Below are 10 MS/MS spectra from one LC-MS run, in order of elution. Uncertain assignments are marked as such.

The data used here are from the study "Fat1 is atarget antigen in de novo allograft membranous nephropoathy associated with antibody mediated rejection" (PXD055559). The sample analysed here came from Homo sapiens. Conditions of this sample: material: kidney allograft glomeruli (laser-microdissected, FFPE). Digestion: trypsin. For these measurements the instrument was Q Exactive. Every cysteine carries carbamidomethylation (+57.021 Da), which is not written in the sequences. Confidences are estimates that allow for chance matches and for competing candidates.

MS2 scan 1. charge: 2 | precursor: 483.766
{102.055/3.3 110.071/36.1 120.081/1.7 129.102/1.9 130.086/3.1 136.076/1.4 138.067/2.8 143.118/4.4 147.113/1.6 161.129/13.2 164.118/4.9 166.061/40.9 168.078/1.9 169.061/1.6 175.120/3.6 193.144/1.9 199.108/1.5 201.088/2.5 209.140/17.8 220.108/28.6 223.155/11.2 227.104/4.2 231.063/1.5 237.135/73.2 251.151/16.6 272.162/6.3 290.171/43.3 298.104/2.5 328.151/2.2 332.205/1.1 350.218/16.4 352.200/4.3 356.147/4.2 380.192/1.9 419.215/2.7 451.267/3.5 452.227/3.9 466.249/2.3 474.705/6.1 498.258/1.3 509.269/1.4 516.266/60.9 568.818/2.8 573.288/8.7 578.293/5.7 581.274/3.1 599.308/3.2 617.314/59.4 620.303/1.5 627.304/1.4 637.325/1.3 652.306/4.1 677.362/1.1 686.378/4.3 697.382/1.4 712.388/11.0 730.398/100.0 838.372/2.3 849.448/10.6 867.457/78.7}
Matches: {"VHLTPEE(me)K": "45%", "VHLTPEEK(me)": "40%"}
Fragment assignments (best match): 147.11 y1; 290.17 y2; 419.22 y3; 516.27 y4; 617.31 y5; 730.40 y6; 867.46 y7; 237.14 b2; 350.22 b3; 451.27 b4; 677.36 b6; 129.10 y1-H2O; 130.09 y1-NH3; 272.16 y2-H2O; 498.26 y4-H2O; 599.31 y5-H2O; 712.39 y6-H2O; 849.45 y7-H2O; 332.21 b3-H2O; 209.14 a2; 199.11 int(TP); 223.16 int(HL-CO); 227.10 int(PE); 251.15 int(HL); 328.15 int(TPE); 352.20 int(HLT); 102.06 imm(E); 110.07 imm(H)

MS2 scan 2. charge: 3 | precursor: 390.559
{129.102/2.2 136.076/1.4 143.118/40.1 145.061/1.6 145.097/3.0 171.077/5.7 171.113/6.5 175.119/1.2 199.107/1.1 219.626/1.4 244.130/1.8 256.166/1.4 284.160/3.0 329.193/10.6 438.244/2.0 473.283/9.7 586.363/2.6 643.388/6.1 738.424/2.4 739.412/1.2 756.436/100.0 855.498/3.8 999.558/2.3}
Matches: {"GLSGVP(ox)GIKGP(ox)R": "75%"}
Fragment assignments: 175.12 y1; 473.28 y4; 586.36 y5; 643.39 y6; 756.44 y7; 855.50 y8; 999.56 y10; 171.11 b2; 136.08 y2-NH3²⁺; 739.41 y7-NH3; 143.12 a2; 145.06 int(SG); 171.08 int(P(ox)G); 244.13 int(SGV); 284.16 int(P(ox)GI)

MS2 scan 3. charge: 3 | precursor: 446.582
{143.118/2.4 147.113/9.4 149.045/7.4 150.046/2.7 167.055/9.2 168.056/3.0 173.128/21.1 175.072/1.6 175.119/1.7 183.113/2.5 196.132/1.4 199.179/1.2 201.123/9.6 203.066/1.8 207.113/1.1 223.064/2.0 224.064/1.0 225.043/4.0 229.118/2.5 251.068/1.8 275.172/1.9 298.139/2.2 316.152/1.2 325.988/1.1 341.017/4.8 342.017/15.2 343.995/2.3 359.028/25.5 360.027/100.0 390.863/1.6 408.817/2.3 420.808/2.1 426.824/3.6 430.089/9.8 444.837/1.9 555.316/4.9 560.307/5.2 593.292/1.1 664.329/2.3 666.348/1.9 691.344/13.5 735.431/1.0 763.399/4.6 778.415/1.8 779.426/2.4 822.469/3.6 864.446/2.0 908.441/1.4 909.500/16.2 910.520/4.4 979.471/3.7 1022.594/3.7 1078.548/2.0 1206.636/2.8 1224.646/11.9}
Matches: {"IDSLSSFK(me)EAVK": "65%", "IDSLSSFKE(me)AVK": "15%"}
Fragment assignments (best match): 147.11 y1; 735.43 y6; 822.47 y7; 909.50 y8; 1022.59 y9; 555.32 y10²⁺; 1224.65 y11; 229.12 b2; 316.15 b3; 1206.64 y11-H2O; 298.14 b3-H2O; 201.12 a2

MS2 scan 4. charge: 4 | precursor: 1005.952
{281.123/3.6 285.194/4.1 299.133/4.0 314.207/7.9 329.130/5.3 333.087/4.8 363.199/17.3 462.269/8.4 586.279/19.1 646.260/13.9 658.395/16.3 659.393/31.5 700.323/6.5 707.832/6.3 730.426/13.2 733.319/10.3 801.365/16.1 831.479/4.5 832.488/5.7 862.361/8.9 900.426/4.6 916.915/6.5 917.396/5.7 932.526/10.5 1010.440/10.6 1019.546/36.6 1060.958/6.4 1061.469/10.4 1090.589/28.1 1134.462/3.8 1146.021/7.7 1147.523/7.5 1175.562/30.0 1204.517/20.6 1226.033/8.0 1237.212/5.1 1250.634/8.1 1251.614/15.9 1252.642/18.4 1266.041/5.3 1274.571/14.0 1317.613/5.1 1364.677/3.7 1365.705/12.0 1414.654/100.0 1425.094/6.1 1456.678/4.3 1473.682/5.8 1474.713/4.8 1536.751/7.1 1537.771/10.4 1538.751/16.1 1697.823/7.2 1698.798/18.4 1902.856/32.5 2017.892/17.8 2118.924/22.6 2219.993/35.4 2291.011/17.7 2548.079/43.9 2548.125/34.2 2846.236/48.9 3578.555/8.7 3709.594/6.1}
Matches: {"SLLESEDCKLPSNPCATTN(deam)ACEKPIGSCVTNPCGPR": "80%"}
Fragment assignments: 586.28 y5; 700.32 y6; 801.37 y7; 900.43 y8; 1204.52 y11; 1317.61 y12; 1414.65 y13; 707.83 y13²⁺; 2017.89 y18; 2219.99 y20; 2291.01 y21; 1146.02 y21²⁺; 1226.03 y22²⁺; 2548.13 y23; 1274.57 y23²⁺; 2846.24 y26; 3578.56 y32; 314.21 b3; 1175.56 b10; 1473.68 b13; 1902.86 b17; 2118.92 b19; 1266.04 y23-NH3²⁺; 1456.68 b13-NH3; 281.12 int(PSN-H2O); 299.13 int(PSN); 329.13 int(PCA)

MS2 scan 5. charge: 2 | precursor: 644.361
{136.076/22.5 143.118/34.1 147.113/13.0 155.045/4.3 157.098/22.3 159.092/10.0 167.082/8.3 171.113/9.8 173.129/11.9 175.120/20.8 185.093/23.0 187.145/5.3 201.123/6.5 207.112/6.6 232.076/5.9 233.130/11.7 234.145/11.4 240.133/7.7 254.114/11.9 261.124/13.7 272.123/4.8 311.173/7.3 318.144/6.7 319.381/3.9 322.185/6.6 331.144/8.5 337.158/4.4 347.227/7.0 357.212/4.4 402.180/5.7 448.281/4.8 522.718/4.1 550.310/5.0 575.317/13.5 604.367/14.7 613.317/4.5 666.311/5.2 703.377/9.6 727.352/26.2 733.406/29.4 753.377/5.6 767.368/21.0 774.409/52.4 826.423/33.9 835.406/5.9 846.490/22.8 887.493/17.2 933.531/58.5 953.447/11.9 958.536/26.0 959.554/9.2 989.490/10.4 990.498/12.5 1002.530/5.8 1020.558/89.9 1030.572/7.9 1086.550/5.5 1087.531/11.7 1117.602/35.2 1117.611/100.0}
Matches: {"GLPSSIEK(fo)TISK": "90%"}
Elemental formula: C56H98N14O20
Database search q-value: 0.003
Organism: Homo sapiens
Order taken from the database: G1-L2
Fragment assignments: 147.11 y1; 234.15 y2; 347.23 y3; 448.28 y4; 604.37 y5; 733.41 y6; 846.49 y7; 933.53 y8; 1020.56 y9; 1117.61 y10; 171.11 b2; 550.31 y10-H2O²⁺; 143.12 a2; 157.10 int(PS-CO); 167.08 int(PS-H2O); 173.13 int(SI-CO); 185.09 int(PS); 201.12 int(SI); 254.11 int(PSS-H2O); 272.12 int(PSS)

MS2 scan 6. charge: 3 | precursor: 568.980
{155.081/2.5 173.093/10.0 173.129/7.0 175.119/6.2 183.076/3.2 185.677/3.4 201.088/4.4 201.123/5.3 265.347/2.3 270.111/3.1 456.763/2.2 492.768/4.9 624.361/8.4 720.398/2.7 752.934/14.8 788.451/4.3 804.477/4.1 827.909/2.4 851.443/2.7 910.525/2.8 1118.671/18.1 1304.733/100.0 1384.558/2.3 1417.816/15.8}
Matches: {"EASLGEASK(me2)LQQFLR": "85%"}
Elemental formula: C75H125N21O24
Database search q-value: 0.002
Organism: Homo sapiens
Order taken from the database: A7-K9, L10-L14
Fragment assignments: 175.12 y1; 804.48 y6; 1118.67 y9; 624.36 y10²⁺; 1304.73 y11; 1417.82 y12; 752.93 y13²⁺; 788.45 y14²⁺; 201.09 b2; 183.08 b2-H2O; 270.11 b3-H2O; 173.09 a2; 173.13 int(SL-CO); 201.12 int(SL)

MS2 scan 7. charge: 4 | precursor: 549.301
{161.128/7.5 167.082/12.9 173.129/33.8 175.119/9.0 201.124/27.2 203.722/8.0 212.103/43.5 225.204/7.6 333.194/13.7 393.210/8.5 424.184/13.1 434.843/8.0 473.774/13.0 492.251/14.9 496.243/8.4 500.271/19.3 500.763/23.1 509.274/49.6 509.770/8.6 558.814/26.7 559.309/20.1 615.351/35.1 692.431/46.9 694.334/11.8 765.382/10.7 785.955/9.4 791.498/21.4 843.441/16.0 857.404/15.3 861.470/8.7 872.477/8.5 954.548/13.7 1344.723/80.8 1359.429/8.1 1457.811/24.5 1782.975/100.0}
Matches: no reliable match

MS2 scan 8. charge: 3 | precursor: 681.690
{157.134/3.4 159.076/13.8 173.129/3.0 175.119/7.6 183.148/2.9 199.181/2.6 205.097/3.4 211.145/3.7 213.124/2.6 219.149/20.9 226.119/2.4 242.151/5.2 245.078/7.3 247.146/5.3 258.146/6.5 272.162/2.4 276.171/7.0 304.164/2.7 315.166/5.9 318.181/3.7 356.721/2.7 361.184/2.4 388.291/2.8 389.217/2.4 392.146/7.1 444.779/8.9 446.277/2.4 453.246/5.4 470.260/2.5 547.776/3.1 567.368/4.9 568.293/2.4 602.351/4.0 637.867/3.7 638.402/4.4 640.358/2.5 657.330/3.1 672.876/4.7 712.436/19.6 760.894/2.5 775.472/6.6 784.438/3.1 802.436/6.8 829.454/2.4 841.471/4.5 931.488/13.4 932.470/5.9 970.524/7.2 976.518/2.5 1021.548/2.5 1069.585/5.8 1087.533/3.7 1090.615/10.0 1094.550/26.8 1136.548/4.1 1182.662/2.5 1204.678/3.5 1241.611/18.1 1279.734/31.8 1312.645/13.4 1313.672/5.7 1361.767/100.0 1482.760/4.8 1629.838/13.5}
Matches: {"ISGGLSNLSFSFRGMEAIR as its M+1 isotope": "45%"}
Fragment assignments: 175.12 y1; 258.15 b3; 315.17 b4; 829.45 b9; 976.52 b10; 173.13 a2

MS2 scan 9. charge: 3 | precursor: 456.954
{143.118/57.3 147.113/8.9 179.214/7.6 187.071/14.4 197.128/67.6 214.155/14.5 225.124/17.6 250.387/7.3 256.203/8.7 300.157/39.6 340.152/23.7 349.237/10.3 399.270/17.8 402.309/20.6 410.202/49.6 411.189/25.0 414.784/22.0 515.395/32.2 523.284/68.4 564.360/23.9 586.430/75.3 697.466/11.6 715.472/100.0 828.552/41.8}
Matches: {"QLDALLEALK(me)LK": "60%", "QLDALLEALKLK(me)": "25%"}
Organism: Homo sapiens
Fragment assignments (best match): 147.11 y1; 402.31 y3; 515.40 y4; 586.43 y5; 715.47 y6; 828.55 y7; 414.78 y7²⁺; 564.36 y10²⁺; 697.47 y6-H2O; 349.24 y6-H2O²⁺; 225.12 b2-NH3; 340.15 b3-NH3; 410.20 b4-H2O; 411.19 b4-NH3; 523.28 b5-H2O; 214.16 a2; 187.07 int(DA); 256.20 int(LK(me)); 300.16 int(LDA)

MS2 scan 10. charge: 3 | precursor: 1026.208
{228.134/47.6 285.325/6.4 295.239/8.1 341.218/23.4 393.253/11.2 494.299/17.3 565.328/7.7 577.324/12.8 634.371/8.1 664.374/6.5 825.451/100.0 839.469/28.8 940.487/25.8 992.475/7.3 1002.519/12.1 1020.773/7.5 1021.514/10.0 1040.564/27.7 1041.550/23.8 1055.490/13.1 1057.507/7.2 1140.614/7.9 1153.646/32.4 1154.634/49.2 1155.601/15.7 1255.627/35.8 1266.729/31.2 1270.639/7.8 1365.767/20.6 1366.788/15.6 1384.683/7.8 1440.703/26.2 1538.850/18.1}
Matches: {"NIILEEGK(me)EILVGDVGQTVDDPYATFVK": "25%", "NIILE(me)EGKEILVGDVGQTVDDPYATFVK": "5%", "NIILEE(me)GKEILVGDVGQTVDDPYATFVK": "5%", "NIILEEGKE(me)ILVGDVGQTVDDPYATFVK": "5%"}
Fragment assignments (best match): 393.25 y3; 494.30 y4; 565.33 y5; 825.45 y7; 940.49 y8; 1055.49 y9; 1255.63 y11; 1440.70 y13; 228.13 b2; 341.22 b3; 1040.56 b9; 1153.65 b10; 577.32 b10²⁺; 1266.73 b11